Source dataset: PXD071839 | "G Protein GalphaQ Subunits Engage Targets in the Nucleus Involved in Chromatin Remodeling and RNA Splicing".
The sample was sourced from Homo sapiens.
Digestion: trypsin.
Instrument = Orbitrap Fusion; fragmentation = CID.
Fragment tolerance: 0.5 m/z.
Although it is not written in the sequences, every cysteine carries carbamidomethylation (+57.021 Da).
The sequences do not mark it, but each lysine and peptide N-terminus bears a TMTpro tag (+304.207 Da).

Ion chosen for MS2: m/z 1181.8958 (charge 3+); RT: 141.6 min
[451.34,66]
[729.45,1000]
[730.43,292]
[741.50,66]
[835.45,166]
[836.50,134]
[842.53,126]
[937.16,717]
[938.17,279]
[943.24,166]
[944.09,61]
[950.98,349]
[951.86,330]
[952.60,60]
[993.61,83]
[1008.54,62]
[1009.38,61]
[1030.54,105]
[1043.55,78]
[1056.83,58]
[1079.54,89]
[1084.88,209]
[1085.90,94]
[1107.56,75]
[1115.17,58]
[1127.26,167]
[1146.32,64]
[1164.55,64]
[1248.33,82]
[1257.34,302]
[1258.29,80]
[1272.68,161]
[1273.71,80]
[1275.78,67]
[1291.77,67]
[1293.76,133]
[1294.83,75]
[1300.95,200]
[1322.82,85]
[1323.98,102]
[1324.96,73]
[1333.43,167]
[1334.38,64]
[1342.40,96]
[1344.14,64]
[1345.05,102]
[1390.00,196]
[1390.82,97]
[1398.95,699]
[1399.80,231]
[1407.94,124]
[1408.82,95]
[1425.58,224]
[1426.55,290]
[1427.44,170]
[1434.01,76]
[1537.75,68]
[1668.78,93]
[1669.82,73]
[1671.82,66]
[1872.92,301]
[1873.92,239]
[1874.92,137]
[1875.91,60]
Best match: TPDDFLNSVDEMDTGDTINQSTLPSQQNR via the M+1 peak (confidence 75%); or TPDDFLNSVDEMDTGDTIN[Deamidated]QSTLPSQQNR (confidence 5%); or TPDDFLNSVDEMDTGDTINQ[Deamidated]STLPSQQNR (confidence 5%); or something else (confidence 15%)
Source protein: Transcriptional coactivator YAP1 (YAP1, P46937)
Organism: Homo sapiens
Precursor neutral mass: 3542.666 Da (M+1 peak)
Fragment assignments, taking the likeliest candidate:
| m/z | ion |
|---|---|
| 729.45 | y6 |
| 730.43 | y6 isotope |
| 842.53 | y7 |
| 943.24 | b14(2+) |
| 993.61 | b6 |
| 1030.54 | y9 |
| 1079.54 | b17(2+) or a7 |
| 1107.56 | b7 |
| 1127.26 | b18-18(2+) |
| 1248.33 | b20-18(2+) |
| 1257.34 | b20(2+) |
| 1272.68 | y11 |
| 1273.71 | y11 isotope |
| 1291.77 | b21-18(2+) |
| 1293.76 | b9 |
| 1294.83 | b9 isotope |
| 1300.95 | b21(2+) |
| 1342.40 | b22-18(2+) |
| 1398.95 | b23-18(2+) |
| 1407.94 | b23(2+) |
| 1537.75 | b11 |
| 1668.78 | b12 |
| 1669.82 | b12 isotope |